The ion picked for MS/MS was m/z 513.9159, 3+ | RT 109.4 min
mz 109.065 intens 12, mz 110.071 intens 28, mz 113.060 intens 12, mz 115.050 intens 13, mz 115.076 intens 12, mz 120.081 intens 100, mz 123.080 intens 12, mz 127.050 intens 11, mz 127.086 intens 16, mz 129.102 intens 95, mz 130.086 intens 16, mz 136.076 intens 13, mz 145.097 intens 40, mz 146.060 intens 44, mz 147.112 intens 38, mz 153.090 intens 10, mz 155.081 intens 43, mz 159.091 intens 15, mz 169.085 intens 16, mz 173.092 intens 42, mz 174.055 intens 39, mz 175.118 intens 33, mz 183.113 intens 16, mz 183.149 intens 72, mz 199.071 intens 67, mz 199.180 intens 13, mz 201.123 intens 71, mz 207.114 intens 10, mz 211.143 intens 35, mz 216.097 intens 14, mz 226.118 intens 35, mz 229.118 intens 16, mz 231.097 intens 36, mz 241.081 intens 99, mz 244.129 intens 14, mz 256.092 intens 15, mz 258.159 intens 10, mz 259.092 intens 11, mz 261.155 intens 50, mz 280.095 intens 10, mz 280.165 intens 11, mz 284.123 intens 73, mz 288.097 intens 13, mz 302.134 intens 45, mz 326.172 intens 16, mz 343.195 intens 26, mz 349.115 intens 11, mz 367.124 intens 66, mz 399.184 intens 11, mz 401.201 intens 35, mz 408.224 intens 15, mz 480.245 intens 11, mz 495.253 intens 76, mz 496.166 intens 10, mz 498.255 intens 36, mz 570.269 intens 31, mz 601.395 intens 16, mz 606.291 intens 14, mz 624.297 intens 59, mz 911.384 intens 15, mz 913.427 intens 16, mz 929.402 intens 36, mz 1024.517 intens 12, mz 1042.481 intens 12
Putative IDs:
#1 ATEVPLSW[+31.9898]ESFNK, 0.90
Theoretical neutral mass: 1538.7253 Da; Error: +0.4 ppm; Explained intensity: 61%; Protein match: Scinderin (Scin, Q60604); Species: Mus musculus; Neutral mass: 1538.726 Da
Labelled peaks:
* 120.08 = imm F
* 129.10 = y1-H2O
* 495.25 = y4
* 284.12 = b3-H2O
* 183.15 = internal PL-CO
* 201.12 = internal LS
* 624.30 = y5
* 261.16 = y2
* 302.13 = b3
* 155.08 = b2-H2O
* 173.09 = b2
* 145.10 = a2
* 147.11 = y1
* 929.40 = y7
* 231.10 = internal TE
* 498.26 = b5
* 211.14 = internal PL
* 401.20 = b4
* 570.27 = y9++
* 229.12 = internal EV
* 183.11 = internal LS-H2O
* 130.09 = y1-NH3
* 326.17 = internal EVP
* 159.09 = imm W
* 408.22 = y3
* 911.38 = y7-H2O
* 244.13 = y2-NH3
* 606.29 = y5-H2O
* 1042.48 = y8
* 480.25 = b5-H2O

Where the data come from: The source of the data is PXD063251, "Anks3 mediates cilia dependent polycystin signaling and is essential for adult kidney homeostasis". Taxon: Mus musculus. Recorded for this sample: strain: Pkd1 flox/flox; Pax8rtTA; TetOCre; material: primary kidney cell culture; extract: anti-Anks3 immunoprecipitate, 75 kDa gel band. The peptides result from digestion with trypsin. Acquisition was done on Q Exactive Plus.